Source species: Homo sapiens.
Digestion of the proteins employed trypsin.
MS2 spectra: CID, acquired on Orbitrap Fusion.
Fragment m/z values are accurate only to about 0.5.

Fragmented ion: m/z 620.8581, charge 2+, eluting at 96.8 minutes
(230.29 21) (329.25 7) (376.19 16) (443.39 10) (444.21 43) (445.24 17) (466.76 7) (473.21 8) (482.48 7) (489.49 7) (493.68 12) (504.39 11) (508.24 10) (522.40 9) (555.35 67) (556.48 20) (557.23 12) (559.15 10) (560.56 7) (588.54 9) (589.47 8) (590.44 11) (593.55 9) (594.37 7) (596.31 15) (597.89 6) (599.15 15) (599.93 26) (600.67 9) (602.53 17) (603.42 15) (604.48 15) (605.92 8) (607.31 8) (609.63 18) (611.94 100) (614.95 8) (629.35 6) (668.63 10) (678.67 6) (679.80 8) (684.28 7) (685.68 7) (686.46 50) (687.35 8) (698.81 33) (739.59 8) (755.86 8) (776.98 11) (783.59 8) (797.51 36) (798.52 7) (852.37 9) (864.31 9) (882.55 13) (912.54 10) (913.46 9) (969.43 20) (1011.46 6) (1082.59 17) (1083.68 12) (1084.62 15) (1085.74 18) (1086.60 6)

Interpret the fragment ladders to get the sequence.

The precursor, m/z 620.8581 with charge state 2+, has neutral mass 1239.702 Da.

Starting from water plus a proton (19.018), the y series reads from the C-terminus:
y(n) 555.35: +536.33 = an unread stretch
y(n) 684.28: +128.93 = E
y(n) 797.51: +113.23 = L/I
y(n) 912.54: +115.03 = D
From the last y ion up to MH+: 328.17 = V with the terminal +229.16

From the N-terminus, the b series, with one proton (1.007) as its origin:
b1 329.25: +328.24 = V with the terminal +229.16
b2 444.21: +114.96 = D
b3 557.23: +113.02 = L/I
b4 686.46: +129.23 = E
b5 783.59: +97.13 = P
b6 882.55: +98.96 = V
b7 969.43: +86.88 = S
Interval from the last b ion to the full peptide (MH+ less H2O): 253.27 = a gap that may be P + R (this step gives no order)

From these steps alone: [+229.1629]-VDLEPVS[253.27]. Leu and Ile weigh the same, so both are written L.

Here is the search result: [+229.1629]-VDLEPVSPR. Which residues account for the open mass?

The gap of 253.27 is PR, calculated 253.154.
Calculated mass 1239.703 Da; observed 1239.702 Da.

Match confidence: firm
Ions assigned: 611.94 is precursor-H2O²⁺ | 555.35 is y5 | 686.46 is b4 | 444.21 is b2 | 797.51 is y7 | 556.48 is y5+i | 969.43 is b7 | 445.24 is b2+i | 882.55 is b6 | 557.23 is b3 | 912.54 is y8 | 783.59 is b5 | 687.35 is b4+i | 329.25 is b1 | 684.28 is y6 | 798.52 is y7+i